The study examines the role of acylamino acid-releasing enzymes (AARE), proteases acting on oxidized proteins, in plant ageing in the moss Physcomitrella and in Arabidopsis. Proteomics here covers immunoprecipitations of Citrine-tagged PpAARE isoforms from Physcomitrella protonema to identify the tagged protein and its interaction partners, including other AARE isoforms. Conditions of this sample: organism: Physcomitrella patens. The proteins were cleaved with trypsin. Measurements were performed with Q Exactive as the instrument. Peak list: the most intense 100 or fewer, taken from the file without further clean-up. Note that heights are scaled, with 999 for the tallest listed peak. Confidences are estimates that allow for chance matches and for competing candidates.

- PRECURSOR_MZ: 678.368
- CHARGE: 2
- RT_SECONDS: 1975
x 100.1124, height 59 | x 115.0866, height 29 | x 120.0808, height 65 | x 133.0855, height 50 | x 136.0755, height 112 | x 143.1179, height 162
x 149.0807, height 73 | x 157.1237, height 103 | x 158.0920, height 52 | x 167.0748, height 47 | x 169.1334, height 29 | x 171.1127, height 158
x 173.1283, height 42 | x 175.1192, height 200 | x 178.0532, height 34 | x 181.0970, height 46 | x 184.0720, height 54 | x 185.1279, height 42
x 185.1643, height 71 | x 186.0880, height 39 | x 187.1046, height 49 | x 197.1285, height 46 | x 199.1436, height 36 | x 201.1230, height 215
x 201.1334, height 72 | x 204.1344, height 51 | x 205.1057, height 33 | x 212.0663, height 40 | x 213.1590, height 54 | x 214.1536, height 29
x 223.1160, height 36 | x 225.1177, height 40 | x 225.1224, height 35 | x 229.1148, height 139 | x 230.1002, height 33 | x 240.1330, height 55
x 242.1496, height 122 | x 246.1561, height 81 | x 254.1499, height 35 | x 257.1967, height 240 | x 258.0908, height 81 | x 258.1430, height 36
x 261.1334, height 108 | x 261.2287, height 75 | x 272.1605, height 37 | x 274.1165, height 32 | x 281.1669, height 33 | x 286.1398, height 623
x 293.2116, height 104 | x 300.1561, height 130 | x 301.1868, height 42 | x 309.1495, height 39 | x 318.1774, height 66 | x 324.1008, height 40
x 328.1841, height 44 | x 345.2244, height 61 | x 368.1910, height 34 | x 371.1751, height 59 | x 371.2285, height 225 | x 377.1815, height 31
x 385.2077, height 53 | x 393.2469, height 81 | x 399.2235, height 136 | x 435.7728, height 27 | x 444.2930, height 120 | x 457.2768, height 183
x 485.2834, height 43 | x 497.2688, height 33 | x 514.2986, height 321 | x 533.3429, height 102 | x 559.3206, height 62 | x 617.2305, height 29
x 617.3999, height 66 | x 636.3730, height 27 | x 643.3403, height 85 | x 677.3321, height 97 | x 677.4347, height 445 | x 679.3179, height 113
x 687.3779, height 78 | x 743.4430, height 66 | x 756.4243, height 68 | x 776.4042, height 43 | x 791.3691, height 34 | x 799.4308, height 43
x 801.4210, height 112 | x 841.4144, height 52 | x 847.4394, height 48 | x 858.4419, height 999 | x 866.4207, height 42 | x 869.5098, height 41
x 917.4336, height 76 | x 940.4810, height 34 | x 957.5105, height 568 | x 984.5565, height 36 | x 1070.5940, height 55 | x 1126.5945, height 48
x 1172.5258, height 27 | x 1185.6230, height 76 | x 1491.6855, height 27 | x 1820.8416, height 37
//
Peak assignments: y(1) +R at 175.1192; y(2) +A at 246.1561; y(3) +V at 345.2244; y(4) +V at 444.2930; y(5) +D at 559.3206; y(6) +Q at 687.3779; y(7) +N at 801.4210; y(8) +G at 858.4419; y(9) +V at 957.5105; y(10) +I at 1070.5940; y(11) +D at 1185.6230; b(2) +VA at 171.1127; b(3) +D at 286.1398; b(4) +I at 399.2235; y(1)-NH3 at 158.0920; y(8)-NH3 at 841.4144; y(9)-NH3 at 940.4810; a(2) at 143.1179; a(3) at 258.1430; a(4) at 371.2285; int(IV-CO) at 185.1643; int(VV) at 199.1436; int(IV) at 213.1590; int(ADI) at 300.1561; int(DIV) at 328.1841; int(DIVG) at 385.2077
Interpretation: VADIVGNQDVVAR, probability 99%
PTMs: none
Chemical formula: C57H98N18O20
Explained intensity: 45%
Bonds covered: 11 of 12
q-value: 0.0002
Residues the ladder does not order: V1-A2